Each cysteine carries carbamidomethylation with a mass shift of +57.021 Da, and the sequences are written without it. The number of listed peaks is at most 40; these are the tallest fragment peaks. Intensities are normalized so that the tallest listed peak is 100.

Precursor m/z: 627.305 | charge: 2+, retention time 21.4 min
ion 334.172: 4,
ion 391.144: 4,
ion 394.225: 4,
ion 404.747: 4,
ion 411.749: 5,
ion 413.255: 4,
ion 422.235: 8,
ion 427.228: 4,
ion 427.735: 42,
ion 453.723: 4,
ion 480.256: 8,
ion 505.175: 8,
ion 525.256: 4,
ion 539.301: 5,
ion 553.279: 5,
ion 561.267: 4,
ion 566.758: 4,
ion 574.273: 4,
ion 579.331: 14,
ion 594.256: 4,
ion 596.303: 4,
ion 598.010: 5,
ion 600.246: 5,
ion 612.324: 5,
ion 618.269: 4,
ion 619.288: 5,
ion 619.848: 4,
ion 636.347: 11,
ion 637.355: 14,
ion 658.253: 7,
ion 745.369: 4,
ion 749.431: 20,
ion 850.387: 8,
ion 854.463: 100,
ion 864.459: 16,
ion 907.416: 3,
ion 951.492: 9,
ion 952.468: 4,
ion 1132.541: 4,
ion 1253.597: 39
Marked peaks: y4 = 480.26; b5 = 505.18; y5 = 579.33; b6-H2O = 600.25; y6 = 636.35; b7-NH3 = 658.25; y7 = 749.43; y8 = 864.46; y9 = 951.49; precursor = 1253.60
Interpretation: MGNSDLGVAFSR
Probability: 0.99
Mods: none
Elemental formula: C52H84N16O18S
Calculated monoisotopic mass: 1252.5870 Da
Explained intensity: 33%
Cleavages seen: 6 of 11
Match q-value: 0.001
Protein's organism: Escherichia coli
Observed mass: 1252.595 Da
Order taken from the database: M1-N3, A9-R12

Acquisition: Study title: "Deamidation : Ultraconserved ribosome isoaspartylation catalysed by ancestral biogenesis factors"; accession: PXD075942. Sample source (organism): Escherichia coli. The sample: dose: 100 ng injected. Proteolysis was carried out with trypsin. Acquired on timsTOF Pro 2.